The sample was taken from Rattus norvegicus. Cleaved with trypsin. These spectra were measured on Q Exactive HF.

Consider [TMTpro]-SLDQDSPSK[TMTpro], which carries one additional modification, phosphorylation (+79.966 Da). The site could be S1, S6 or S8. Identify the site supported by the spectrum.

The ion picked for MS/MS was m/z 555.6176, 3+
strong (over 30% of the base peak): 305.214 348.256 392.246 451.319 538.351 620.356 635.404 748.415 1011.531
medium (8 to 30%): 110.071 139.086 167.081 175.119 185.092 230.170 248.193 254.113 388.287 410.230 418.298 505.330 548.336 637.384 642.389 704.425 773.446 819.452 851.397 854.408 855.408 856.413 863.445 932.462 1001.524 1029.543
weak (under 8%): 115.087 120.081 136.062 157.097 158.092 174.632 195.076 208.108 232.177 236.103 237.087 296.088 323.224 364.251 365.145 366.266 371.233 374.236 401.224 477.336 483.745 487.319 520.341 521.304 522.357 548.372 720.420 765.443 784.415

Agreement with y2 at 538.351 and y3 at 635.404 is found for S6 but not for S8. The ion evidence from b1 at 392.246, b3 at 620.356 and b4 at 748.415 matches a modified S6 and not a modification on S1. Localized to S6: [TMTpro]-SLDQDS[Phospho]PSK[TMTpro].

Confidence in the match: 0.99
Assignments: PS-28 internal (157.097), PS-18 internal (167.081), PS internal (185.092), tag ion (305.214), a1 (364.251), b1 (392.246), y5-98^2 (410.230), y1 (451.319), a2 (477.336), b2-18 (487.319), b2 (505.330), y2-18 (520.341), y2 (538.351), b3 (620.356), y3 (635.404), y4-98 (704.425), a4 (720.420), b4 (748.415), y5-98 (819.452), b5 (863.445), b6-98 (932.462)